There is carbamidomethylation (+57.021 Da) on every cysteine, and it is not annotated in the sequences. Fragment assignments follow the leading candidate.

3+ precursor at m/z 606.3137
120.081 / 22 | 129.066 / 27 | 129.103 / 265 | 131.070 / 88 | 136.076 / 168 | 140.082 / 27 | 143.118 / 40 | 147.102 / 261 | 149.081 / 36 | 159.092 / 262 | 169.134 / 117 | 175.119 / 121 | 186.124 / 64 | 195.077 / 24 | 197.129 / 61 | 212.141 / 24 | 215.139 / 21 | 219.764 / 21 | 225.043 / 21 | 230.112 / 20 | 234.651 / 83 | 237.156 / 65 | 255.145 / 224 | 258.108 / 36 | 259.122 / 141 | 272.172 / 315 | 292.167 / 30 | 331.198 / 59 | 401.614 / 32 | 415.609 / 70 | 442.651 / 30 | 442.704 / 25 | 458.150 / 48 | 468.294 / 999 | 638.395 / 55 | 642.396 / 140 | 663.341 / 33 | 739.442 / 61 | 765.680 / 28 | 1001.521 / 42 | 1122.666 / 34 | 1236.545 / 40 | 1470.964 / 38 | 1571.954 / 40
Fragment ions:
* 468.294 = y4
* 272.172 = y2
* 159.092 = imm(W)
* 255.145 = y2-NH3
* 136.076 = imm(Y)
* 175.119 = y1
* 169.134 = internal PV-CO
* 234.651 = y4++
* 186.124 = y3++
* 739.442 = y7
* 197.129 = internal PV
* 638.395 = y6
* 1236.545 = b11
* 258.108 = internal AGE
* 292.167 = b2
* 129.066 = internal AG
Match: YKAGEIDWDTGIPVPR (prob. 0.99)
Mods: none | Calculated monoisotopic mass: 1815.9155 Da | Explained intensity: 61% | Bond coverage: 8 of 15 | Protein: Solute-binding protein family 5 domain-containing protein (HMPREF9195_01266, A0AA87NS15) | Location: 261-276 | Order not shown by the fragments: Y1-K2, A3-D9

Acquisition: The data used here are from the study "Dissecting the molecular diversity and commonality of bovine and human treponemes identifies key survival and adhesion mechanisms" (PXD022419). Conditions of this sample: material: cell pellet. Peptides were generated by digestion with trypsin. The instrument used was Q Exactive.